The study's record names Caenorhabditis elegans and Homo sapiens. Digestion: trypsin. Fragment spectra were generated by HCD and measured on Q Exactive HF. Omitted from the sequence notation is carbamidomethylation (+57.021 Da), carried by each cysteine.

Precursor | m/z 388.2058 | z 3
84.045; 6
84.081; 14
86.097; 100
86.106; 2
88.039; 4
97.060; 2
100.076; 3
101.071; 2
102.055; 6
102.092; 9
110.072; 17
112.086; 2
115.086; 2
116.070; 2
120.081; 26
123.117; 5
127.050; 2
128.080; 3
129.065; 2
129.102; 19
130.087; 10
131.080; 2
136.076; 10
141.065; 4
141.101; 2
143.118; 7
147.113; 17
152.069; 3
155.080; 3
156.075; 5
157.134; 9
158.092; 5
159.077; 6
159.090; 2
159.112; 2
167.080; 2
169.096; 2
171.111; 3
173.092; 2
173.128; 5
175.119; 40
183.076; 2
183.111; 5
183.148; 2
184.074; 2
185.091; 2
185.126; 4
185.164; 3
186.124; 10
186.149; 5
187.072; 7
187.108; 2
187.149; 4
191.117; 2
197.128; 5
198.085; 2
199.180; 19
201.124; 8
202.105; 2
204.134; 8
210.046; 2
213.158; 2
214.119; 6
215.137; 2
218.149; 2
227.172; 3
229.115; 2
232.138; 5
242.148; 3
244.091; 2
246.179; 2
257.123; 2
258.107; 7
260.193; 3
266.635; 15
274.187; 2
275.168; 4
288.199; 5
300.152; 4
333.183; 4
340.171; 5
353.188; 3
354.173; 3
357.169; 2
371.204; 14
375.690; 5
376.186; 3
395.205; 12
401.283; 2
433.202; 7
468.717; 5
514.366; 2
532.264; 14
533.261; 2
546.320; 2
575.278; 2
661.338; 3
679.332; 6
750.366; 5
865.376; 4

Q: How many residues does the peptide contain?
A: It has 10 residues.

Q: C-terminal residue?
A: Arginine, written R.

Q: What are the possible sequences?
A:
#1 LLADAFHYGR	confident

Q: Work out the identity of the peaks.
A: immonium L/I 86.097, immonium D 88.039, immonium H 110.072, immonium R-NH3 112.086, immonium F 120.081, immonium Y 136.076, y1-NH3 158.092, internal AD-CO 159.077, y1 175.119, internal AD 187.072, a2 199.180, b2 227.172, y2 232.138, internal ADA 258.107, y4²⁺ 266.635, y5²⁺ 340.171, y6²⁺ 375.690, y3 395.205, y7²⁺ 433.202, y8²⁺ 468.717, y4 532.264, y5 679.332, y6 750.366

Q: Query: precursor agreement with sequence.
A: The deviation from the calculated m/z of 388.2050 is +2.1 ppm.